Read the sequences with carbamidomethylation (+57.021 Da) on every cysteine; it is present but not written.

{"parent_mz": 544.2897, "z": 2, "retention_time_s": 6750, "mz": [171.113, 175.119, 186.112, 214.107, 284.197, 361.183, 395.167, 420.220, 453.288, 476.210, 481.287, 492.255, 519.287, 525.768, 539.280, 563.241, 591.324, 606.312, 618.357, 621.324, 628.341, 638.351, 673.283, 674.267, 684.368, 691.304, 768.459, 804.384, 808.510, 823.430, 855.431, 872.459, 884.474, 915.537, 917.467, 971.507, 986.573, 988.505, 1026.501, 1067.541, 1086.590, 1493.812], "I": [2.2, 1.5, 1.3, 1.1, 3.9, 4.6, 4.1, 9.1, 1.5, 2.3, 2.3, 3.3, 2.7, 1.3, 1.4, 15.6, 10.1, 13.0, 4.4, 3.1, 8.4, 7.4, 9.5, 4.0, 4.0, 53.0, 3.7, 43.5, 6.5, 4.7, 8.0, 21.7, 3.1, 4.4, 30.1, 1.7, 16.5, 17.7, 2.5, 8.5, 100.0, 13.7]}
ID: VALLQSDGER - near certain, 99%
Mods: none
Formula: C45H78N14O17
Mass error: -1.9 ppm
Intensity explained: 41%
Bond coverage: 8 of 9
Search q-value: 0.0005
Protein: Peptidase M6-like domain-containing protein (LOC112292752, A9TDY7)
Residues: 384-393
Organism: Physcomitrium patens
Neutral mass: 1086.565 Da
Order not shown by the fragments: G8-E9
Assignments: 691.304 -> y6, 804.384 -> y7, 917.467 -> y8, 988.505 -> y9, 563.241 -> y5, 673.283 -> y6-H2O, 361.183 -> y3, 674.267 -> y6-NH3, 284.197 -> b3, 476.210 -> y4, 171.113 -> b2, 175.119 -> y1

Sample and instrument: The sample under study is from Physcomitrium patens. Digestion protease: trypsin. The experiment used LTQ Orbitrap Velos as its mass spectrometer.